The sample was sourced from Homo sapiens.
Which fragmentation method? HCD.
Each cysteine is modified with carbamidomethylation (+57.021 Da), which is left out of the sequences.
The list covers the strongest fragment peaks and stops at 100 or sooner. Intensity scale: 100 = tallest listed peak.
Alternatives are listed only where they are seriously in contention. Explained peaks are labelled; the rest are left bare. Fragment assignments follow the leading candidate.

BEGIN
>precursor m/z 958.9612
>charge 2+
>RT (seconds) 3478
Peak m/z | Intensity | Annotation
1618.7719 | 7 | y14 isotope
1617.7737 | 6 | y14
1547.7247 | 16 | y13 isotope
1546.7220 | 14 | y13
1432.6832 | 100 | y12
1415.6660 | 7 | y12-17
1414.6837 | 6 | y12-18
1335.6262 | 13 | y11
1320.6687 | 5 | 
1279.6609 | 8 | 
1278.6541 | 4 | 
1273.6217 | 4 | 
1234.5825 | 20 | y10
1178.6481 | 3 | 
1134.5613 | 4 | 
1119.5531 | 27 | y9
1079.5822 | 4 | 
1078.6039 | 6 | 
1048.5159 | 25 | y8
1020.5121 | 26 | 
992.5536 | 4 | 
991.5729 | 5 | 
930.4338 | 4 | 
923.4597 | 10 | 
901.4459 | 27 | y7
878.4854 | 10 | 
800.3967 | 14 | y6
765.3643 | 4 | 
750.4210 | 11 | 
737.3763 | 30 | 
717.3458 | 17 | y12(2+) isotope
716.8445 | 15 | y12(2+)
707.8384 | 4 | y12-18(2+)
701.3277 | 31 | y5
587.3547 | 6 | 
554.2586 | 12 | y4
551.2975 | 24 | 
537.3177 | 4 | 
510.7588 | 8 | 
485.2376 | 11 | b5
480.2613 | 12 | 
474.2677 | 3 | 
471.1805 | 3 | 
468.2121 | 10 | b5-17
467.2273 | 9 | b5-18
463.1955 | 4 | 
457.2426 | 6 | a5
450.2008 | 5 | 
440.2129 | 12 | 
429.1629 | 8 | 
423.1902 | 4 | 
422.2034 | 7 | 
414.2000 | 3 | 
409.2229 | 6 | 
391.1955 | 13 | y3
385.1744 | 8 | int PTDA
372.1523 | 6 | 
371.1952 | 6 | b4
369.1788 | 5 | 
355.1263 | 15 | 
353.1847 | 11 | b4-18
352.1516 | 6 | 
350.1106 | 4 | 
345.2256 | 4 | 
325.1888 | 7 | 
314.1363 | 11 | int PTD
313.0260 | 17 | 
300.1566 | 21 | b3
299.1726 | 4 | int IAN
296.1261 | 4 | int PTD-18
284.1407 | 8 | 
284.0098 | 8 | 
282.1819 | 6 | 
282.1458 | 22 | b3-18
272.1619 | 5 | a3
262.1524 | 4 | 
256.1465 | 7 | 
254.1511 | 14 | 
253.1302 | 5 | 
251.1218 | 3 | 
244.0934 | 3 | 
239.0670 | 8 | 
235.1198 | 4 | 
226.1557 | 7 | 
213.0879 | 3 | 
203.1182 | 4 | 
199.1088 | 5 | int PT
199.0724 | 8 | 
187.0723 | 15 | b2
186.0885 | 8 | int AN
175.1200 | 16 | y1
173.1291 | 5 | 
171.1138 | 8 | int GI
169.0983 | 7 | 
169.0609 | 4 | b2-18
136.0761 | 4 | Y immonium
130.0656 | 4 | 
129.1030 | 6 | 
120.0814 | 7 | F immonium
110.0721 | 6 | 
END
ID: EGIANPTDAFTVFYSER
Est. probability: 0.99
Modifications: none
Theoretical neutral mass: 1915.8952 Da
Error: +6.6 ppm
Matched intensity: 56%
From protein: Aminoacylase-1 (ACY1, Q03154)
Location: 175-191